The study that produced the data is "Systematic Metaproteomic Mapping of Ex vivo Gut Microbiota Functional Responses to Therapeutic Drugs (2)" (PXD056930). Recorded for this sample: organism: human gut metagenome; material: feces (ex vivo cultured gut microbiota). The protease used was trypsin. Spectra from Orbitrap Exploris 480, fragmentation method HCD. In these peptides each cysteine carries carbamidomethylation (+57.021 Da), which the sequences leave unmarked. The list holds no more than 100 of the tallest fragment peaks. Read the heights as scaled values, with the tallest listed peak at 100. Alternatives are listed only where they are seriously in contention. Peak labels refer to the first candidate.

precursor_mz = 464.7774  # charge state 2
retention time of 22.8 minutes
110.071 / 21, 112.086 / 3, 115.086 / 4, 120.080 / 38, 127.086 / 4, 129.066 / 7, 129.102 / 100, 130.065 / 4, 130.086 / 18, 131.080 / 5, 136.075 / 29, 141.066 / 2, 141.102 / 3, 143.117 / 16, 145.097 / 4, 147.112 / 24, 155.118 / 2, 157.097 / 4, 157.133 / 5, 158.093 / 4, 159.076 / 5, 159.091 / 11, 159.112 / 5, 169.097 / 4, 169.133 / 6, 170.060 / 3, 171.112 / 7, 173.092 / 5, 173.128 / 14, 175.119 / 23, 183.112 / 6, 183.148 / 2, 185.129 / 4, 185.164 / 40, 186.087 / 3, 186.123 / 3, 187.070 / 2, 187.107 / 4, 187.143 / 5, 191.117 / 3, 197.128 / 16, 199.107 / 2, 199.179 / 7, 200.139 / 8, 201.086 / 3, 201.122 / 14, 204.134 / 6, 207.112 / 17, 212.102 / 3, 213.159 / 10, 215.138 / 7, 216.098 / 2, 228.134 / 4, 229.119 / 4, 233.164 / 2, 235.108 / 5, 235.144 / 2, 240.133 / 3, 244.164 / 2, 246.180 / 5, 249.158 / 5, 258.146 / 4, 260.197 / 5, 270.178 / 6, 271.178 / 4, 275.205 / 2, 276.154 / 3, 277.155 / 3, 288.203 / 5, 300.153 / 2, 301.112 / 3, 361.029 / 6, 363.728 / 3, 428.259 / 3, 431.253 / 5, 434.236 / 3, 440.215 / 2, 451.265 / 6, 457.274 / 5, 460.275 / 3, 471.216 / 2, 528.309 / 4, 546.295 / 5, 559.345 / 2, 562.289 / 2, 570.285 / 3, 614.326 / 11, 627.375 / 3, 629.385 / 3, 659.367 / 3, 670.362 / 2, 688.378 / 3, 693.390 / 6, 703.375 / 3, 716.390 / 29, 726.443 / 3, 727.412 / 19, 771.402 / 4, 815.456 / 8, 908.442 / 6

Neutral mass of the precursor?
927.540 Da. Working: subtract the proton mass 1.00728 from the m/z, then multiply by 2.

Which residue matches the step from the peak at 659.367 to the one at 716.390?
Gap: 57.023 | Match: glycine (G) | Residue mass: 57.021

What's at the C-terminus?
Residue: lysine (K).

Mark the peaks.
y1-H2O = 129.102, a2 = 185.164, y7 = 716.390, y1 = 147.112, y1-NH3 = 130.086, b2 = 213.159, y8 = 815.456, b3 = 270.178, y5 = 546.295, y4 = 431.253, y2 = 246.180, y6 = 659.367

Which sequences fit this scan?
LVGLDGQVK (very strong, 99%)

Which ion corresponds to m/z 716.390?
m/z 716.390 is assigned as y7, that is, the last 7 residues (GLDGQVK), charge 1+.

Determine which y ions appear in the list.
y1, y2, y4, y5, y6, y7 and y8.

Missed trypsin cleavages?
No site was missed.

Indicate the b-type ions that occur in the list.
b2 and b3.